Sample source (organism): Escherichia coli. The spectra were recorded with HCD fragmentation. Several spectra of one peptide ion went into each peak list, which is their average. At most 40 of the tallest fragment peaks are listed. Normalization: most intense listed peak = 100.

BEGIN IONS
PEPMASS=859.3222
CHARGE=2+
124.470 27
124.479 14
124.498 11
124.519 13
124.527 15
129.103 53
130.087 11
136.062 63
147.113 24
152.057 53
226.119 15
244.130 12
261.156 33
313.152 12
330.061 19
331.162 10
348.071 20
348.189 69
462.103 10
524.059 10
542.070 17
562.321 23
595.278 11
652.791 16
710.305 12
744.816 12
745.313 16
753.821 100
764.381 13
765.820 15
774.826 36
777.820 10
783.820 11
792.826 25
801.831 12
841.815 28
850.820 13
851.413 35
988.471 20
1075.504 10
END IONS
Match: MS(+79.97)DDNSHSSDTISNK - 99%
Mods: phosphorylation on S2
Calculated monoisotopic mass: 1716.6298 Da
Order not fixed by the main ion series: M1-S2, S9-D10, T11-I12
Assigned peaks:
y3+ 348.189
y1-H2O+ 129.103
y8+ 851.413
y2+ 261.156
y1+ 147.113
y5+ 562.321
y9+ 988.471
y14-H3PO4++ 13C 745.313
y12++ 652.791
y7+ 764.381
y14-H3PO4++ 744.816
y2-NH3+ 244.130
y13++ 710.305
y11++ 595.278
y1-NH3+ 130.087
y10+ 1075.504
y3-NH3+ 331.162